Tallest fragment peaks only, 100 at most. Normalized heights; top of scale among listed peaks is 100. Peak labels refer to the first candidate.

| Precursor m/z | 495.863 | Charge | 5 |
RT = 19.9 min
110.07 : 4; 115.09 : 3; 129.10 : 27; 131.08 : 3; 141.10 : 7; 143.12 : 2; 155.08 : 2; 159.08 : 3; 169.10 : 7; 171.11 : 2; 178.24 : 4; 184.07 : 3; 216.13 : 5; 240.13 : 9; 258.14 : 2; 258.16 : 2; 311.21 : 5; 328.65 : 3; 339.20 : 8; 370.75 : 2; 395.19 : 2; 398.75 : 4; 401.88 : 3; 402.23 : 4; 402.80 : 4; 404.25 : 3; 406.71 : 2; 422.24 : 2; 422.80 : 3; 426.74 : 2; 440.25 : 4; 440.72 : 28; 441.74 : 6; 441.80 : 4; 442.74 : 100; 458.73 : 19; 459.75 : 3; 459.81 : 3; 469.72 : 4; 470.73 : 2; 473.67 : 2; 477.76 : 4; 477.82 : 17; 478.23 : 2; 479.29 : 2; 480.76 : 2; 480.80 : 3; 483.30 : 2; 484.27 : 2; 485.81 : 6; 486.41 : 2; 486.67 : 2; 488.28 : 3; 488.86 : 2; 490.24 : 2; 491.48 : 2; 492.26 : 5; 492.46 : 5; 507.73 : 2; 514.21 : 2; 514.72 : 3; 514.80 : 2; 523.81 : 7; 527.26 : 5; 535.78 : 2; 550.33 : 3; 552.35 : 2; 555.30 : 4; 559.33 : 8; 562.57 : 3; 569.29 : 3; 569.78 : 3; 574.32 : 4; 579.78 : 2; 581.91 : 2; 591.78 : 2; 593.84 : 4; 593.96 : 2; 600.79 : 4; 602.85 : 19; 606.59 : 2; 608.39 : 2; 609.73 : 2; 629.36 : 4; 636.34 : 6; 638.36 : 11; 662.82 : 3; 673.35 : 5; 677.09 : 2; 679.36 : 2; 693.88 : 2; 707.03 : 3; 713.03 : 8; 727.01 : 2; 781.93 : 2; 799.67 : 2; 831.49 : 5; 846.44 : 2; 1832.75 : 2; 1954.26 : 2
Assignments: 129.10: y1-H2O | 141.10: a2 | 169.10: b2 | 240.13: b3 | 258.14: y2-H2O | 258.16: y4-NH3++ | 311.21: a4 | 339.20: b4 | 402.23: y11+++ | 404.25: y3 | 422.24: b5-H2O | 440.25: b5 | 492.26: parent-H2O^5 | 492.46: parent-NH3^5 | 514.80: y9-H2O++ | 523.81: y9++ | 527.26: b11-H2O++ | 550.33: y10-H2O++ | 559.33: y10++ | 569.29: b6 | 591.78: b12-H2O++ | 593.84: y11-H2O++ | 600.79: b12++ | 602.85: y11++ | 629.36: y12-H2O++ | 636.34: y18+++ | 638.36: y12++ | 679.36: y19+++ | 693.88: y13-H2O++ | 713.03: y20+++ | 781.93: y15++ | 831.49: y7 | 846.44: y16++
Possible peptides: {"PAAVTESKEGTEASASKGLEKKEK": "99%"}
Residues the ladder does not order: P1-A2, S7-K8, G10-E12, S16-K17, G18-K21, K22-K24

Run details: The sample analysed here came from Homo sapiens. Conditions of this sample: material: tumor tissue; clinical group: clear cell renal cell carcinoma; extract: HLA class II peptides (Tü39 and L243 immunoprecipitation). No protease was added before measurement. The instrument in this experiment was LTQ Orbitrap; ions were fragmented by HCD.